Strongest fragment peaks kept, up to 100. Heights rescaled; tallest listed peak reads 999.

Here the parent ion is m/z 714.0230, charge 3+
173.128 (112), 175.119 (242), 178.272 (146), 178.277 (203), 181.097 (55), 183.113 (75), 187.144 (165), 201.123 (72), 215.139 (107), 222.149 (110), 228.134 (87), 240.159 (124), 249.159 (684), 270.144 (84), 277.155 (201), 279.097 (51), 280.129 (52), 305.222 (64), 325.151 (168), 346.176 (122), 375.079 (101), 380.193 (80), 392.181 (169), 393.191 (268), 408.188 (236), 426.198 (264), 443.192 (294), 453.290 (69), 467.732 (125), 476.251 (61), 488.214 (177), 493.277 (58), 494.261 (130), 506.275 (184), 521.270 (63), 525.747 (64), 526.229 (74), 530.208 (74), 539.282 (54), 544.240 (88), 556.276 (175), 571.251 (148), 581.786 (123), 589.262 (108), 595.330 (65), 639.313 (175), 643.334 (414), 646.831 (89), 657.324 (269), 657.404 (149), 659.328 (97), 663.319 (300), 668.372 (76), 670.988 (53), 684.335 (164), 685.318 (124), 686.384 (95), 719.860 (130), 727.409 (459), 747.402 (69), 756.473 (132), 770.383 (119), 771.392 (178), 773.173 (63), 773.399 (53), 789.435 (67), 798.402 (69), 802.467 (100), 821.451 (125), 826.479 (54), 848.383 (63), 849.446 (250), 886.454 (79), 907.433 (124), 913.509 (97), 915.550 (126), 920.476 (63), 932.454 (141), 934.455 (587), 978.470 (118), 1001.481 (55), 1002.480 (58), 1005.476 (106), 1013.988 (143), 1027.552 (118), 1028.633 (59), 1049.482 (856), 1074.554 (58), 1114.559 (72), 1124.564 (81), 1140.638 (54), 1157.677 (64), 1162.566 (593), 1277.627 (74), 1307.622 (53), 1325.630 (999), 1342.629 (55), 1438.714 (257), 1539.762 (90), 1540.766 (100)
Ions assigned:
* 173.13 = LS-28 internal
* 175.12 = y1
* 183.11 = LS-18 internal
* 187.14 = TI-28 internal
* 201.12 = LS internal
* 215.14 = TI internal
* 228.13 = LN internal
* 249.16 = a2
* 277.16 = b2
* 279.10 = DY internal
* 325.15 = D[Dehydrated]LN internal
* 346.18 = a3
* 392.18 = YID internal
* 393.19 = y3
* 426.20 = D[Dehydrated]LNT internal
* 467.73 = y7^2
* 488.21 = YD[Dehydrated]LN internal
* 506.28 = y4
* 581.79 = y9^2
* 643.33 = y5
* 663.32 = y10^2
* 684.34 = b6-18
* 685.32 = b6-17
* 719.86 = y11^2
* 770.38 = y12^2
* 771.39 = y6
* 798.40 = b7-17
* 932.45 = y15^2
* 934.46 = y7
* 1005.48 = y16-17^2
* 1013.99 = y16^2
* 1049.48 = y8
* 1074.55 = b9-17
* 1162.57 = y9
* 1307.62 = y10-18
* 1325.63 = y10
* 1438.71 = y11
* 1539.76 = y12
* 1540.77 = y12 13C
Possible sequences:
1. IYD[Dehydrated]LNTIYIDYQHLSMR: very low
2. IYDLNT[Dehydrated]IYIDYQHLSMR: very low
Neutral mass: 2139.047 Da

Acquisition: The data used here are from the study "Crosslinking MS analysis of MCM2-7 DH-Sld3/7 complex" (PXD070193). The sample originates from Saccharomyces cerevisiae. Crosslinking mass spectrometry was used to check the 3D organisation of the phosphorylated MCM2-7 double hexamer bound to Sld3-Sld7, especially the flexible Sld3/7 regions, in support of cryo-EM models. A single BS3-crosslinked preparation was digested and fractionated by size exclusion chromatography, and each fraction was analysed by LC-MS/MS, with some fractions injected twice. Enzyme used for proteolysis: trypsin. Which instrument? Orbitrap Fusion Lumos.